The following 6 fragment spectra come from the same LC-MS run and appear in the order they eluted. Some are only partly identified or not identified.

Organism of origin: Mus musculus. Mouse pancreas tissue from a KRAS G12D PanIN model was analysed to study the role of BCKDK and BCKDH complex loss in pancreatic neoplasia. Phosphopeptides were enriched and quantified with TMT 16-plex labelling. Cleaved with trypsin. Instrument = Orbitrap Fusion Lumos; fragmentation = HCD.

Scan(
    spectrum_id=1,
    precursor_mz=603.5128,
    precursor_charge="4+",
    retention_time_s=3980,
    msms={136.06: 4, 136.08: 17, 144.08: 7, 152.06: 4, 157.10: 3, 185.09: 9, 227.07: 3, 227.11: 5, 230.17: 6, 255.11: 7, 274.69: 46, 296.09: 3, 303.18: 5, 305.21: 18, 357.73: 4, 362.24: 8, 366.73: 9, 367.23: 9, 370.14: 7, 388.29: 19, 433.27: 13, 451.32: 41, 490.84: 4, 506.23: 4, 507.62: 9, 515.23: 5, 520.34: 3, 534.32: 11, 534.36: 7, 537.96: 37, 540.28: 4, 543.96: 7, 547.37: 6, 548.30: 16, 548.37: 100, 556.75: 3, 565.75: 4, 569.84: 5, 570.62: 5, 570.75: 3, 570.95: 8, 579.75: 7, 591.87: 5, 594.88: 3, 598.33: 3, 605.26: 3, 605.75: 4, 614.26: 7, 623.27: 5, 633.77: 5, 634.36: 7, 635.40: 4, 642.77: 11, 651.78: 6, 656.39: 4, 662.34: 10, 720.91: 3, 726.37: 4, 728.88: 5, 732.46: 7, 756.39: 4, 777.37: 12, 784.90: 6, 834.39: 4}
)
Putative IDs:
#1 (+304.21)-GADNDGS(+79.97)GSESGYTT(+79.97)PK(+304.21) (long shot)
#2 (+304.21)-GADNDGSGSES(+79.97)GYTT(+79.97)PK(+304.21) (long shot)
#3 (+304.21)-GADNDGSGS(+79.97)ESGYTT(+79.97)PK(+304.21) (long shot)
#4 (+304.21)-GADNDGSGSESGY(+79.97)TT(+79.97)PK(+304.21) (long shot)
Fragment annotation for the leading candidate: y2 at 548.37, y2(2+) at 274.69, y1 at 451.32, tag ion at 305.21, imm(Y) at 136.08, b3 at 548.30, b2 at 433.27, b5 at 777.37, b4 at 662.34, y4-H3PO4(2+) at 366.73, b1 at 362.24, y4-H3PO4 at 732.46, b6 at 834.39

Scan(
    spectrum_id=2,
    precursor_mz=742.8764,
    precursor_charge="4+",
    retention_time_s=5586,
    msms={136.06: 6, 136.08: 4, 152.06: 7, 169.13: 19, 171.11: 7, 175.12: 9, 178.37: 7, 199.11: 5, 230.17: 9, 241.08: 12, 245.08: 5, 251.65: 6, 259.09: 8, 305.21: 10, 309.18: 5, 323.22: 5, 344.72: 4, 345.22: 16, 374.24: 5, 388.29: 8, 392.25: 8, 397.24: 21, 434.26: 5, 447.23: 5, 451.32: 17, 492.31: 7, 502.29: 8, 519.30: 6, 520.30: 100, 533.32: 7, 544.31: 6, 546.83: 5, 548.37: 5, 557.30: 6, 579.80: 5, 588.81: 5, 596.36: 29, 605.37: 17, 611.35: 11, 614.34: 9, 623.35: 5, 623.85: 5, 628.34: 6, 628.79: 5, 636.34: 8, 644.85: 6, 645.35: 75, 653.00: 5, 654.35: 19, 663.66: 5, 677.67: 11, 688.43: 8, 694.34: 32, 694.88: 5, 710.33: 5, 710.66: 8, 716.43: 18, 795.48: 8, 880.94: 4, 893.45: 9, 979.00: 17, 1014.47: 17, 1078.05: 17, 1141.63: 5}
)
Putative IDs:
#1 (+304.21)-SQPVPTPVMNK(+304.21)S(+79.97)PC(+57.02)EAPDGLR (near certain)
Modified residues: a TMTpro tag on the N-terminus, a TMTpro tag on K11, phosphorylation on S12 and carbamidomethylation on C14 | Mass error: -2.7 ppm | Protein: Glutamate-rich protein 5 (Erich5, Q8K0S2)
Fragment annotation: b2 at 520.30, b4 at 716.43, y15-H3PO4(2+) at 979.00, y9 at 1014.47, y17-H3PO4(2+) at 1078.05, y3 at 345.22, tag ion at 305.21, y1 at 175.12, b1 at 392.25, a4 at 688.43, b2-H2O at 502.29, a2 at 492.31, y5 at 557.30, y6 at 628.34, y13-H3PO4(2+) at 880.94

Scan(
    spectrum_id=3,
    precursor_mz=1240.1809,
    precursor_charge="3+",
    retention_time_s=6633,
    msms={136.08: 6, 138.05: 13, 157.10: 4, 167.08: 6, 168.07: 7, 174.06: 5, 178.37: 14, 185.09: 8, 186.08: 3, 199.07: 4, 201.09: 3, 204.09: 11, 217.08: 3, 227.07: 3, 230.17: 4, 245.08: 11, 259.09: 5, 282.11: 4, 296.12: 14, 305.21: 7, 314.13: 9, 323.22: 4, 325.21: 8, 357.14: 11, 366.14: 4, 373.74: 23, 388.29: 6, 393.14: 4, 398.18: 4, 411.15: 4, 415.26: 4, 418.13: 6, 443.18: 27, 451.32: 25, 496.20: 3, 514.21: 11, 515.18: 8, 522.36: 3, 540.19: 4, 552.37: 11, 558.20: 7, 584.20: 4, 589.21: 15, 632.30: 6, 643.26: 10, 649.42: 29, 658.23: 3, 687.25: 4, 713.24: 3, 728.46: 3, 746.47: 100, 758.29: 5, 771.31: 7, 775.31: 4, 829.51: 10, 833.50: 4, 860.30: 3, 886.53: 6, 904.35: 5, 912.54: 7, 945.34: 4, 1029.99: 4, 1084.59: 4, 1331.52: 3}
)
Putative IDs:
#1 (+42.01)-MEDPSEEAEQPSGDPGMGMDSVEAGDTT(+79.97)PPTK(+304.21) (very likely)
Modified residues: acetylation on the N-terminus, phosphorylation on T28 and a TMTpro tag on K32 | Mass error: -0.2 ppm | Protein: Phosphatase and actin regulator 4 (Phactr4, Q501J7)
Fragment annotation: y4 at 746.47, y3 at 649.42, int PSEE at 443.18, y1 at 451.32, y4(2+) at 373.74, int PGMGMD at 589.21, int PSE-H2O at 296.12, int PSGD at 357.14, int PSEEA at 514.21, int ED at 245.08, y2 at 552.37, int PSEEAE at 643.26, y5-H3PO4 at 829.51, int PSE at 314.13, int PS at 185.09, y3(2+) at 325.21, b4 at 515.18, tag ion at 305.21, b3 at 418.13, int PS-H2O at 167.08, int EE at 259.09, b1 at 174.06, b5-H2O at 584.20, int SE-H2O at 199.07, int PS-CO at 157.10, y5-H3PO4(2+) at 415.26, int ED-H2O at 227.07, int SE at 217.08, b7 at 860.30, y4-H2O at 728.46, b6-H2O at 713.24, int EA at 201.09

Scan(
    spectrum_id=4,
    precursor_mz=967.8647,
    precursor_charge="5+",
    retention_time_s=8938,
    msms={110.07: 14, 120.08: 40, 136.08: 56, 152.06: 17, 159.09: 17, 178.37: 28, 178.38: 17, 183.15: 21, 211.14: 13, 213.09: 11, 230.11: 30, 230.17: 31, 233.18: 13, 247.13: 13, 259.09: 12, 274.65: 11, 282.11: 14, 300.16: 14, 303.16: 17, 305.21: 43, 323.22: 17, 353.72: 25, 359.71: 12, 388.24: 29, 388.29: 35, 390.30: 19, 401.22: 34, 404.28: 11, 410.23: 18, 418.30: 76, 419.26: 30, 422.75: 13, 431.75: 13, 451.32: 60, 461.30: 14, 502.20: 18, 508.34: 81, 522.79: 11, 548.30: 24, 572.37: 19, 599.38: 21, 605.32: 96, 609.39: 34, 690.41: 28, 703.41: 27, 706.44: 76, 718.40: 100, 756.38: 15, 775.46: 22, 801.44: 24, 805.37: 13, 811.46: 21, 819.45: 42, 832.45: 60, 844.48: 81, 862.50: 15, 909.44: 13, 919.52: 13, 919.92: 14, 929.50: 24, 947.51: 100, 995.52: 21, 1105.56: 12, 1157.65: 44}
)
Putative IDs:
#1 (+304.21)-NEGITQPLPDS(+79.97)PK(+304.21)PMGTDQAIDALSSDFTC(+57.02)SS(+79.97)PTGK(+304.21) (toss-up)
#2 (+304.21)-NEGITQPLPDSPK(+304.21)PMGTDQAIDALSS(+79.97)DFTC(+57.02)SS(+79.97)PTGK(+304.21) (long shot)
#3 (+304.21)-NEGITQPLPDSPK(+304.21)PMGTDQAIDALS(+79.97)SDFTC(+57.02)SS(+79.97)PTGK(+304.21) (long shot)
#4 (+304.21)-NEGITQPLPDSPK(+304.21)PMGTDQAIDALSSDFT(+79.97)C(+57.02)SS(+79.97)PTGK(+304.21) (long shot)
Protein: Calpastatin (Cast, P51125)
Fragment annotation for the leading candidate: b4 at 718.40, b6 at 947.51, b3 at 605.32, y2 at 508.34, y4 at 706.44, y1 at 451.32, b8 at 1157.65, tag ion at 305.21, b5 at 819.45, imm(F) at 120.08, y3 at 609.39, int TQ at 230.11, b1 at 419.26, y5-H3PO4(2+) at 388.24, a4 at 690.41, y4(2+) at 353.72, b6-H2O at 929.50, b5-H2O at 801.44, b2 at 548.30, y5-H3PO4 at 775.46, int PL-CO at 183.15, int PMGTD at 502.20, y6-H3PO4 at 862.50, int EGI at 300.16, y6-H3PO4(2+) at 431.75, int PL at 211.14, int PDS(+79.97)PK(+304.21) at 909.44, a6 at 919.52, int PD at 213.09

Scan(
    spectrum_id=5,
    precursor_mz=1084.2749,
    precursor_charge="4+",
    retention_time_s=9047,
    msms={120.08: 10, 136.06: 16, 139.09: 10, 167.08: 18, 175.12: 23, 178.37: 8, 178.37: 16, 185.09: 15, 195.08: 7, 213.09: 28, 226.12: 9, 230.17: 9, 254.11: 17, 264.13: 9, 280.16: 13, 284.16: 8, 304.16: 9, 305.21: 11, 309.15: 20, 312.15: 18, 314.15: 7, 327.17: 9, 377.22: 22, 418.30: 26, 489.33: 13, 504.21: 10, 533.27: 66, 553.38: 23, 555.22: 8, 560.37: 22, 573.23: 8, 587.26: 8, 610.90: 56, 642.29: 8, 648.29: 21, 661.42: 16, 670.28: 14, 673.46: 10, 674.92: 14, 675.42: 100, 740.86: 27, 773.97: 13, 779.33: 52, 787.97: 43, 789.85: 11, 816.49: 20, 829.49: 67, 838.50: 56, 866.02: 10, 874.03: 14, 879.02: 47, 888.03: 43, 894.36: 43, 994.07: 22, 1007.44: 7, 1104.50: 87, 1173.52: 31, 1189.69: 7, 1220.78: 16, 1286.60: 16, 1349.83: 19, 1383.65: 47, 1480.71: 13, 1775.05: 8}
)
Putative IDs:
#1 (+304.21)-LAALK(+304.21)DEPQTVPDVPSFGDS(+79.97)PPLS(+79.97)PIDMDTQER (likely)
#2 (+304.21)-LAALK(+304.21)DEPQTVPDVPS(+79.97)FGDSPPLS(+79.97)PIDMDTQER (long shot)
Protein: Transcription factor JunD (Jund, P15066)
Fragment annotation for the leading candidate: b7(2+) at 675.42, y9 at 1104.50, b10-H2O(2+) at 829.49, y4 at 533.27, b10(2+) at 838.50, b6(2+) at 610.90, y6 at 779.33, y12-H3PO4 at 1383.65, b11-H2O(2+) at 879.02, b9(2+) at 787.97, b11(2+) at 888.03, y7 at 894.36, y10-H3PO4 at 1173.52, int PD at 213.09, y13-H3PO4(2+) at 740.86, b1 at 418.30, b5(2+) at 553.38, y1 at 175.12, b13(2+) at 994.07, b3 at 560.37, y5 at 648.29, int PQT-H2O at 309.15, b7 at 1349.83, int PS-H2O at 167.08, int VPD at 312.15, y11-H3PO4 at 1286.60, b6 at 1220.78, int LK(+304.21)D at 661.42, int PS at 185.09, b2 at 489.33, y13-H3PO4 at 1480.71, tag ion at 305.21, y13(2+) at 789.85, imm(F) at 120.08, int PSFGD at 504.21, b4 at 673.46, y2 at 304.16, int PQ at 226.12, int PQT at 327.17, int VPS at 284.16, y10-H3PO4(2+) at 587.26, b11 at 1775.05, y8 at 1007.44

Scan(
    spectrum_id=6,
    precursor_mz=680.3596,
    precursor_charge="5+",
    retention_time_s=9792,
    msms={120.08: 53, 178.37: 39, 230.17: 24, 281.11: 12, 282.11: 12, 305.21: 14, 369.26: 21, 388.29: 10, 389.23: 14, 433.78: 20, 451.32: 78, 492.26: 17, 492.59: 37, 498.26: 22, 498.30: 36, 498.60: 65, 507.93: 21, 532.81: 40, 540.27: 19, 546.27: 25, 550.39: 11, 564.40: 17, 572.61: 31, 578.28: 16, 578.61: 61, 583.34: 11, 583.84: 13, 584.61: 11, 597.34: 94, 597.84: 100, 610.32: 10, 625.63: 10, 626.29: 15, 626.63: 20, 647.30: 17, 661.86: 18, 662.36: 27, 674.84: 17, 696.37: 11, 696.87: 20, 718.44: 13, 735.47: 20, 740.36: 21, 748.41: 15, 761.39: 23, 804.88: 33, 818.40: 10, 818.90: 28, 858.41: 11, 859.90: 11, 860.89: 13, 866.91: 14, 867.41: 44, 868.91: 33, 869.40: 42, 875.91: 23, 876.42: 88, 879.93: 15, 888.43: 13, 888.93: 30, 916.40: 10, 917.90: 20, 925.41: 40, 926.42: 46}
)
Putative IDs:
#1 (+304.21)-ITNDAREDEMEENLTQVGSILGNLK(+304.21) (very likely)
Modified residues: a TMTpro tag on the N-terminus and a TMTpro tag on K25 | Mass error: -2.2 ppm | Protein: Synaptosomal-associated protein 23 (Snap23, O09044)
Fragment annotation: y1 at 451.32, b13(2+) at 926.42, b12(2+) at 869.40, b11(2+) at 804.88, b10(2+) at 740.36, y4 at 735.47, b9(2+) at 674.84, y2 at 564.40, b4 at 748.41, tag ion at 305.21, y4-NH3 at 718.44, b12-NH3(2+) at 860.89, b8(2+) at 610.32